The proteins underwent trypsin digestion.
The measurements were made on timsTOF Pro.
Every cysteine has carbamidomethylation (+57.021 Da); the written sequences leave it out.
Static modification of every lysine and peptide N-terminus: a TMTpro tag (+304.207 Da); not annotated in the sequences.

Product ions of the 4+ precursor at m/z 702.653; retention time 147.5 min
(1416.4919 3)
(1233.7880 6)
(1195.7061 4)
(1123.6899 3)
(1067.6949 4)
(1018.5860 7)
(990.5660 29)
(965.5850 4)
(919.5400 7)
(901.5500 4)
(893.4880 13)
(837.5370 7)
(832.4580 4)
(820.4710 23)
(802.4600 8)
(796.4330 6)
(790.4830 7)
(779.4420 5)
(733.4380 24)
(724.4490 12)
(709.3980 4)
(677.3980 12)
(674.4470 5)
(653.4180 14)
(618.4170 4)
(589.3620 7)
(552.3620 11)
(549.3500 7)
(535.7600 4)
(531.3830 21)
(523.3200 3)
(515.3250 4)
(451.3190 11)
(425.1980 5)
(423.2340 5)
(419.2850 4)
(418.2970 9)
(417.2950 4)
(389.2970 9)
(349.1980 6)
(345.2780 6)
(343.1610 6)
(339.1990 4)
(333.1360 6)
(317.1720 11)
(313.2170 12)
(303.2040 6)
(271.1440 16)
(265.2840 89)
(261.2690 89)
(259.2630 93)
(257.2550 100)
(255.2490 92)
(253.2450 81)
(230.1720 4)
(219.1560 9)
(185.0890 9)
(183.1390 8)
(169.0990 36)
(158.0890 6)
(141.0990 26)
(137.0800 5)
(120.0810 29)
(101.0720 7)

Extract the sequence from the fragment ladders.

The precursor at m/z 702.653 with charge 4+ has a neutral mass of 2806.583 Da.

y ladder as read from the C-terminus, with water plus a proton (19.018) as the base:
y1 451.3190: +432.3012 = K(+304.21)
y2 552.3620: +101.0430 = T
y3 653.4180: +101.0560 = T
y4 724.4490: +71.0310 = A
y5 837.5370: +113.0880 = L/I
y6 965.5850: +128.0480 = Q
Beyond the last y ion, up to the whole peptide (MH+): 1842.01 = residues left unassigned

Beginning at a proton (1.007), read the b ions from the N-terminus:
b1 418.2970: +417.2897 = L/I with the terminal +304.21
b2 531.3830: +113.0860 = L/I
b3 618.4170: +87.0340 = S
b4 733.4380: +115.0210 = D
b5 820.4710: +87.0330 = S
b6 919.5400: +99.0690 = V
b7 990.5660: +71.0260 = A

Given the precursor mass, the b ion at 990.5660 and the y ion at 965.5850 break bonds that are 852.45 apart: residues left unassigned

So far the sequence reads LLSDSVA[852.45 Da]QLATTK, with masses in place of the unread parts. L = Leu or Ile.

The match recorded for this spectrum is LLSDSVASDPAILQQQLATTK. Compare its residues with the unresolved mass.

852.45 Da is SDPAILQQ, whose residues add up to 852.434.
Whole peptide: calculated 2806.594 Da, measured 2806.583.

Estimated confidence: confident
Annotation: [(101.0720, "Q immonium"), (418.2970, "b1"), (451.3190, "y1"), (531.3830, "b2"), (552.3620, "y2"), (618.4170, "b3"), (653.4180, "y3"), (724.4490, "y4"), (733.4380, "b4"), (802.4600, "b5-H2O"), (820.4710, "b5"), (837.5370, "y5"), (919.5400, "b6"), (965.5850, "y6"), (990.5660, "b7")]